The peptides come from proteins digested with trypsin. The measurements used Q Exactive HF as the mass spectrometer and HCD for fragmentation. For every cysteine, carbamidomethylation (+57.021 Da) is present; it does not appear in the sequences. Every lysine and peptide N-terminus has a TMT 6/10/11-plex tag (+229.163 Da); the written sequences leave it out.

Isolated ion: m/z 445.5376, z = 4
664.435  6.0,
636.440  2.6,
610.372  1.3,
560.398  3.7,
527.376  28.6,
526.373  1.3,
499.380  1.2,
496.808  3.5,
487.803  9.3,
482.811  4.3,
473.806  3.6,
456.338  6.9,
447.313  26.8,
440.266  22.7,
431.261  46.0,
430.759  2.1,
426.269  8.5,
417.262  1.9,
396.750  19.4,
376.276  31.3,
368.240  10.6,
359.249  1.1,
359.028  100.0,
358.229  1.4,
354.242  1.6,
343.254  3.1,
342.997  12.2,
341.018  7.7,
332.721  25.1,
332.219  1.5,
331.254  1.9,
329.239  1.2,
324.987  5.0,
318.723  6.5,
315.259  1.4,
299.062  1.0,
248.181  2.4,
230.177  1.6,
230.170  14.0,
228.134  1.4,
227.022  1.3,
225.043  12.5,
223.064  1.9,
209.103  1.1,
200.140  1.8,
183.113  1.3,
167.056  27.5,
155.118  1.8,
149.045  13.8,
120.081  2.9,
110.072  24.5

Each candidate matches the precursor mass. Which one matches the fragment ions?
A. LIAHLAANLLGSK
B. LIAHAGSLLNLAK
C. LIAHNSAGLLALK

LIAHAGSLLNLAK, candidate B. Totals of matched b and y ions: 6 for A, 13 for B and 8 for C.

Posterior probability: 99%
Interpreted peaks: 110.072 imm(H); 200.140 internal-LN-CO; 209.103 internal-AH; 228.134 internal-LN; 230.170 whole tag; 315.259 a1; 332.721 b4++; 343.254 b1; 359.249 y1-NH3; 368.240 b5++; 376.276 y1; 396.750 b6++; 431.261 b7-H2O++; 440.266 b7++; 447.313 y2; 456.338 b2; 487.803 b8-H2O++; 496.808 b8++; 499.380 a3; 527.376 b3; 560.398 y3; 610.372 b10++; 636.440 a4; 664.435 b4